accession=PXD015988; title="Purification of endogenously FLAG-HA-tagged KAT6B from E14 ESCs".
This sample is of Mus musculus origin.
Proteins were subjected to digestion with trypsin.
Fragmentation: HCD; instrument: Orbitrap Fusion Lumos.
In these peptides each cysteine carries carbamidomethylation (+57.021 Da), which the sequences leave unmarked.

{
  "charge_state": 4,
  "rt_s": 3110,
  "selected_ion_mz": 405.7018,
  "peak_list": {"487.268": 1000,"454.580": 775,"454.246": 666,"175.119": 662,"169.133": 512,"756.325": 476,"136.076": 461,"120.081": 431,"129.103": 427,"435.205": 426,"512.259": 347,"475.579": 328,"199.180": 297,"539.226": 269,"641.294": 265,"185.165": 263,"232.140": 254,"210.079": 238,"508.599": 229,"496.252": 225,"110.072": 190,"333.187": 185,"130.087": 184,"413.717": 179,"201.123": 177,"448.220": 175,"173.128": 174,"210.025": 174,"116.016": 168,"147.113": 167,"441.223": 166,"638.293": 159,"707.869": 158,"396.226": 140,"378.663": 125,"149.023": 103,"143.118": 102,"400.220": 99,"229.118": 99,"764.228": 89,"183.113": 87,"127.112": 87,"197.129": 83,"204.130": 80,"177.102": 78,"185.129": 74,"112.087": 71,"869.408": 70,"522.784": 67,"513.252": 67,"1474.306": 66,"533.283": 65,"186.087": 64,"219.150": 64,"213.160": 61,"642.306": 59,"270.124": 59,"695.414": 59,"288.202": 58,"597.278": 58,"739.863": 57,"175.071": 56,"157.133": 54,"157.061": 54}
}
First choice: KYSCVILDEAHER
Conf.: 99%
PTMs: only the fixed ones; Chemical formula: C69H110N20O23S; Mass error: +0.5 ppm; Share of listed intensity explained: 28%; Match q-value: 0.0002; Neutral mass: 1618.778 Da; Order not fixed by the main ion series: K1-C4, H11-E12
Annotated peaks: 175.119 y1, 441.223 y3, 512.259 y4, 641.294 y5, 756.325 y6, 378.663 y6²⁺, 869.408 y7, 435.205 y7²⁺, 539.226 b4, 638.293 b5, 110.072 immonium H, 112.087 immonium R-NH3, 136.076 immonium Y